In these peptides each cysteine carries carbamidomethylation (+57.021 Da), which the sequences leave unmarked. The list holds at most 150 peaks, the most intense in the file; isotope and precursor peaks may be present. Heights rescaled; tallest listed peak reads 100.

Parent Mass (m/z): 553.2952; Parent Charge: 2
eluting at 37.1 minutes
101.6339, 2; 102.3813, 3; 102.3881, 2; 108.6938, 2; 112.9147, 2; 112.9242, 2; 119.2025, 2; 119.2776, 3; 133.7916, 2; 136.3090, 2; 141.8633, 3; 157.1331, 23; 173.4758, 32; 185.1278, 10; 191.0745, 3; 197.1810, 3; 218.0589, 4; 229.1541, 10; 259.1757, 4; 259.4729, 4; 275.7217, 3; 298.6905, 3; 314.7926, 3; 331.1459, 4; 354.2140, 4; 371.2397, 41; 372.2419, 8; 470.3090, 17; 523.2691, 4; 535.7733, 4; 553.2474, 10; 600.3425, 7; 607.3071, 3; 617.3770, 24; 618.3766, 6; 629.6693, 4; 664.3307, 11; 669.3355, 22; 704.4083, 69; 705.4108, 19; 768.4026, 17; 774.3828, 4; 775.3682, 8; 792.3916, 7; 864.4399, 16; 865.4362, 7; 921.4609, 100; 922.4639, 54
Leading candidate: ALGCSFVPVR
Match confidence: 0.99
Also possible: none in contention
PTMs: only the fixed ones; Elemental formula: C49H80N14O13S; Theoretical neutral mass: 1104.5750 Da; Precursor mass error: +0.8 ppm; Share of listed intensity explained: 68%; Cleavages seen: 6 of 9; Protein: adenine phosphoribosyltransferase (apt1, B6JZ35); Location: 77-86; Species: Schizosaccharomyces japonicus; Stretches of unproven order: A1-L2, P8-R10
Ion assignments: 921.4609 -> y_8; 704.4083 -> y_6; 922.4639 -> y_8 M+1; 371.2397 -> y_3; 617.3770 -> y_5; 157.1331 -> a_2; 705.4108 -> y_6 M+1; 470.3090 -> y_4; 864.4399 -> y_7; 185.1278 -> b_2; 372.2419 -> y_3 M+1; 865.4362 -> y_7 M+1; 618.3766 -> y_5 M+1; 331.1459 -> int. LGC; 354.2140 -> y_3-NH3; 218.0589 -> int. GC

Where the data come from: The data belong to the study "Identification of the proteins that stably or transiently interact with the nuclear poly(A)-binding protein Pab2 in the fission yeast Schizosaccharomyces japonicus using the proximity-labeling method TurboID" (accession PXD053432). Material from Schizosaccharomyces japonicus was analysed. Proteins were cut into peptides with trypsin. Spectra were recorded on Orbitrap Fusion using HCD fragmentation.